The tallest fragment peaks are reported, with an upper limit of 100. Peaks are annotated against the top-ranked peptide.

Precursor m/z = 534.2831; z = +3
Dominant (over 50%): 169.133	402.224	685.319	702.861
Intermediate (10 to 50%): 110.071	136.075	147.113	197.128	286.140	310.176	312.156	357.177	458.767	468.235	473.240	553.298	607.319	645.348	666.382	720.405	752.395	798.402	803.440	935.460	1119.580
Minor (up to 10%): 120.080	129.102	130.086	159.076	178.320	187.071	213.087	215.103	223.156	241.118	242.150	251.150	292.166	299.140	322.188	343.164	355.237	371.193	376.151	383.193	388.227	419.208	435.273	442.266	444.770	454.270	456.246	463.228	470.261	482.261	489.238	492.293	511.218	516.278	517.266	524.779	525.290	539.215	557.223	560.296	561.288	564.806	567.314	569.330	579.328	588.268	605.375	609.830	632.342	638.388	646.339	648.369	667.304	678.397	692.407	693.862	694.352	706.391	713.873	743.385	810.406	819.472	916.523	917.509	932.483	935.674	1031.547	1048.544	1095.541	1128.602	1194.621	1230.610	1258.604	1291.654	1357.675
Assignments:
147.11	y1 +K
310.18	y2 +Y
473.24	y3 +Y
588.27	y4 +D
685.32	y5 +P
343.16	y5(2+)
798.40	y6 +I
935.46	y7 +H
468.24	y7(2+)
1048.54	y8 +L
524.78	y8(2+)
1119.58	y9 +A
560.30	y9(2+)
609.83	y10(2+) +V
645.35	y11(2+) +A
702.86	y12(2+) +D
752.40	y13(2+) +V
197.13	b2 +PV
312.16	b3 +D
383.19	b4 +A
482.26	b5 +V
553.30	b6 +A
666.38	b7 +L
803.44	b8 +H
402.22	b8(2+)
916.52	b9 +I
458.77	b9(2+)
1128.60	b11 +PD
564.81	b11(2+)
646.34	b12(2+) +Y
129.10	y1-H2O
130.09	y1-NH3
292.17	y2-H2O
667.30	y5-H2O
693.86	y12-H2O(2+)
694.35	y12-NH3(2+)
743.39	y13-H2O(2+)
648.37	b7-H2O
169.13	a2
638.39	a7
159.08	int. DA-CO
187.07	int. DA
213.09	int. PD
215.10	int. VD
223.16	int. LH-CO
242.15	int. AVA
251.15	int. LH
286.14	int. VDA
322.19	int. ALH
355.24	int. AVAL
357.18	int. DAVA
376.15	int. PDY
435.27	int. ALHI
463.23	int. HIPD
489.24	int. IPDY
539.22	int. PDYY
110.07	immonium H
136.08	immonium Y
Top candidate: PVDAVALHIPDYYK (almost certain, 99%)
Molecular formula: C76H113N17O21
Calculated mass: 1599.8297 Da
Precursor error: -1.4 ppm
Bonds covered: 13 of 13
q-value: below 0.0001
Neutral mass: 1599.827 Da
Order not fixed by the main ion series: none

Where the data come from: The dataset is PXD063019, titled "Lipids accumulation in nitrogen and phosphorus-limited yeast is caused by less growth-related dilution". Organisms in this study: Yarrowia lipolytica and Rhodotorula toruloides. The sample: strain: IFO0880; material: cells; method: label-free data-dependent acquisition, Orbitrap Fusion Lumos. Digestion enzyme: trypsin. Fragmentation was carried out by HCD.